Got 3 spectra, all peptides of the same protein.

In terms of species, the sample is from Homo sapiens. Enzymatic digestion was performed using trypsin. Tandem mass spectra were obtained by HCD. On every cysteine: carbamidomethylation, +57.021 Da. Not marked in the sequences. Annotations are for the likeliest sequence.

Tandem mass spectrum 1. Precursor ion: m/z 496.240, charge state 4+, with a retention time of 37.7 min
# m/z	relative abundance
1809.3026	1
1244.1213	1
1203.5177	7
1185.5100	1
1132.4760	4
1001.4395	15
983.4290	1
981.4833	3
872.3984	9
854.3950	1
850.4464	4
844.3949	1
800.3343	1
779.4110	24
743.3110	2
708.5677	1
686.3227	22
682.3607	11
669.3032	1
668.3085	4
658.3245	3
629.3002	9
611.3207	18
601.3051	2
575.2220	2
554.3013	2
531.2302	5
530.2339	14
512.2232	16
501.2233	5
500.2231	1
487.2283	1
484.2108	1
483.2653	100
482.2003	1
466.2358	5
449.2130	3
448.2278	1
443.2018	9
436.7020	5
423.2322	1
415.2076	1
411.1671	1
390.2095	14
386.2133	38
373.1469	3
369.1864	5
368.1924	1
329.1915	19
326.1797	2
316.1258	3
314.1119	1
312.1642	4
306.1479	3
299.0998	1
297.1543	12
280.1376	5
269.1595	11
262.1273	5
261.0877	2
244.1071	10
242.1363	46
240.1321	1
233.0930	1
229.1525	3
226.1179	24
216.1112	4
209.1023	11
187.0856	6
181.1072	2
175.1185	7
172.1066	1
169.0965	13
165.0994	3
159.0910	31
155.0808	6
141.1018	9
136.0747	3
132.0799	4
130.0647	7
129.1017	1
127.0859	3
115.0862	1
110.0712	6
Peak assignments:
175.1185 → y1
329.1915 → y3
165.0994 → y3++
386.2133 → y4
483.2653 → y5
242.1363 → y5++
554.3013 → y6
611.3207 → y7
682.3607 → y8
779.4110 → y9
390.2095 → y9++
850.4464 → y10
981.4833 → y11
209.1023 → b2
280.1376 → b3
443.2018 → b4
530.2339 → b5
629.3002 → b6
686.3227 → b7
872.3984 → b8
436.7020 → b8++
1001.4395 → b9
501.2233 → b9++
1132.4760 → b10
1203.5177 → b11
312.1642 → y3-NH3
369.1864 → y4-NH3
466.2358 → y5-NH3
262.1273 → b3-H2O
512.2232 → b5-H2O
306.1479 → b6-H2O++
668.3085 → b7-H2O
854.3950 → b8-H2O
983.4290 → b9-H2O
1185.5100 → b11-H2O
181.1072 → a2
415.2076 → a4
601.3051 → a6
658.3245 → a7
127.0859 → int(PG-CO)
141.1018 → int(AP-CO)
155.0808 → int(PG)
169.0965 → int(AP)
216.1112 → int(GW-CO)
226.1179 → int(PAG)
233.0930 → int(EM-CO)
240.1321 → int(APA)
244.1071 → int(GW)
261.0877 → int(EM)
297.1543 → int(APAG)
316.1258 → int(WE)
373.1469 → int(GWE)
110.0712 → imm. H
136.0747 → imm. Y
159.0910 → imm. W
Possible sequences:
- HAAYSVGWEMAPAGAPGPGR (high)

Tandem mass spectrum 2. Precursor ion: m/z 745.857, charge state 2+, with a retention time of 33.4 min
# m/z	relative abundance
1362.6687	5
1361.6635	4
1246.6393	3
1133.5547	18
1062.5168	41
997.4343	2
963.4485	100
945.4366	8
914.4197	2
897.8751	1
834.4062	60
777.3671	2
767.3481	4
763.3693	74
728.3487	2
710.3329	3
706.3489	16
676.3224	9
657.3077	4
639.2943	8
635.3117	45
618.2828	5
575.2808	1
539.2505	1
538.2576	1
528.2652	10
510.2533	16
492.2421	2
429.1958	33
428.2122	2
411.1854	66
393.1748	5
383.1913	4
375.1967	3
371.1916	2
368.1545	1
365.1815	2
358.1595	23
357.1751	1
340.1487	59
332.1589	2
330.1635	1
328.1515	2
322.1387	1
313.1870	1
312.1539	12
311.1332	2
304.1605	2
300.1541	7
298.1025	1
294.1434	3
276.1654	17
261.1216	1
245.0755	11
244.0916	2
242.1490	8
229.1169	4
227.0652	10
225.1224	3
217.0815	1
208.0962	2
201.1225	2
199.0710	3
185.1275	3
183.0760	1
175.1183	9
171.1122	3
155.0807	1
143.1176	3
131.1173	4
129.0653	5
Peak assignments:
175.1183 → y1
304.1605 → y2
375.1967 → y3
538.2576 → y4
635.3117 → y5
706.3489 → y6
763.3693 → y7
834.4062 → y8
963.4485 → y9
1062.5168 → y10
1133.5547 → y11
1246.6393 → y12
1361.6635 → y13
245.0755 → b2
358.1595 → b3
429.1958 → b4
528.2652 → b5
657.3077 → b6
728.3487 → b7
618.2828 → y5-NH3
945.4366 → y9-H2O
227.0652 → b2-H2O
340.1487 → b3-H2O
411.1854 → b4-H2O
510.2533 → b5-H2O
639.2943 → b6-H2O
710.3329 → b7-H2O
767.3481 → b8-H2O
217.0815 → a2
330.1635 → a3
129.0653 → int(AG)
143.1176 → int(AV-CO)
171.1122 → int(AV)
185.1275 → int(LA)
201.1225 → int(DL-CO)
229.1169 → int(DL)
261.1216 → int(PY)
300.1541 → int(DLA)
332.1589 → int(APY)
357.1751 → int(VEAG)
371.1916 → int(AVEA)
1362.6687 → y13 isotope
Possible sequences:
- (ac)-SDLAVEAGAPYAER (high)

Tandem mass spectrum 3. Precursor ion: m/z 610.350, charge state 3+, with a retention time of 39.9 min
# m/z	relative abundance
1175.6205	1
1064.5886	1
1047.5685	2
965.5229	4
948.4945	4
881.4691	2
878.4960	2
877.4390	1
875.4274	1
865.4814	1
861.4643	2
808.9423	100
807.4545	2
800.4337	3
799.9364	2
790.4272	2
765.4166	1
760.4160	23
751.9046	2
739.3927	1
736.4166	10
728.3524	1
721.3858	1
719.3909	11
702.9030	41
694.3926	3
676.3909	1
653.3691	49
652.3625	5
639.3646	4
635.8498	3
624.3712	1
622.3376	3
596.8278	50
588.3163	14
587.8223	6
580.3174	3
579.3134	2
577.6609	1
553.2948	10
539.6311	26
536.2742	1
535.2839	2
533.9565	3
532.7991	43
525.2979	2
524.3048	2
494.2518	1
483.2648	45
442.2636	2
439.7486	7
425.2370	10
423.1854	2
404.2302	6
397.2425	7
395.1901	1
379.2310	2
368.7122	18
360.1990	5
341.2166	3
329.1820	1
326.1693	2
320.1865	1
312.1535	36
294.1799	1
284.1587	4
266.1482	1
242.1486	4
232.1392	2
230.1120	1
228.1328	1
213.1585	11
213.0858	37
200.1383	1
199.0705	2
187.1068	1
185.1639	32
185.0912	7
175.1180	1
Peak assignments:
175.1180 → y1
232.1392 → y2
639.3646 → y6
320.1865 → y6++
736.4166 → y7
368.7122 → y7++
807.4545 → y8
404.2302 → y8++
878.4960 → y9
439.7486 → y9++
965.5229 → y10
483.2648 → y10++
1064.5886 → y11
532.7991 → y11++
596.8278 → y12++
653.3691 → y13++
702.9030 → y14++
760.4160 → y15++
808.9423 → y16++
539.6311 → y16+++
865.4814 → y17++
213.1585 → b2
425.2370 → b4
524.3048 → b5
622.3376 → y6-NH3
719.3909 → y7-NH3
360.1990 → y7-NH3++
790.4272 → y8-NH3
861.4643 → y9-NH3
948.4945 → y10-NH3
1047.5685 → y11-NH3
1175.6205 → y12-NH3
587.8223 → y12-H2O++
588.3163 → y12-NH3++
694.3926 → y14-NH3++
751.9046 → y15-NH3++
799.9364 → y16-H2O++
800.4337 → y16-NH3++
185.1639 → a2
397.2425 → a4
185.0912 → int(PD-CO)
187.1068 → int(VS)
200.1383 → int(QV-CO)
213.0858 → int(PD)
228.1328 → int(QV)
230.1120 → int(SAA)
242.1486 → int(LQ)
266.1482 → int(APP)
312.1535 → int(PDV)
326.1693 → int(LPD)
329.1820 → int(VSAA)
341.2166 → int(VLQ)
553.2948 → int(PDVLQ)
652.3625 → int(PDVLQV)
Possible sequences:
- VLPDVLQVSAAPPGPRGR (high)

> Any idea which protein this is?
Immunoglobulin superfamily member 8 (IGSF8, Q969P0).

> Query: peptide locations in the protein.
VLPDVLQVSAAPPGPRGR (148-165), SDLAVEAGAPYAER (224-237), HAAYSVGWEMAPAGAPGPGR (338-357).

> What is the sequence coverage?
52 of 613 residues covered (8%).